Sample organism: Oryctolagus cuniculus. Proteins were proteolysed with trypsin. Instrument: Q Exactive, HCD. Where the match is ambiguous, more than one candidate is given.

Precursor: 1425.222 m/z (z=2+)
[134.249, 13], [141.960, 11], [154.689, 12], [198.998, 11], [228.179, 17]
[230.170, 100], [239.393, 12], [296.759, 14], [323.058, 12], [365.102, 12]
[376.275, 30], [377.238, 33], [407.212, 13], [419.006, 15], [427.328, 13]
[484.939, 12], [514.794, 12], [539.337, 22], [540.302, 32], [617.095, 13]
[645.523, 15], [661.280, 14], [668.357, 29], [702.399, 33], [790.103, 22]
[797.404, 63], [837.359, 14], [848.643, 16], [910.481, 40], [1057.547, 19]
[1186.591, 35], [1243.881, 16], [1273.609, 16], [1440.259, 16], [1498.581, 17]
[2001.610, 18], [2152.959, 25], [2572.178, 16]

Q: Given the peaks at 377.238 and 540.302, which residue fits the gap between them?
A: That is a gap of 163.064, so it matches tyrosine (Y) (residue mass 163.063).

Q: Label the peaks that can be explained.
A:
230.17 intact tag
376.28 y1
377.24 b1
539.34 y2
540.30 b2
668.36 b3
702.40 y3
797.40 b4
910.48 b5
1057.55 b6
1186.59 b7
1273.61 b8

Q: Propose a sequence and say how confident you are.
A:
* [+229.1629]-FYQEIFESPFLTETGEYYK[+229.1629] - near certain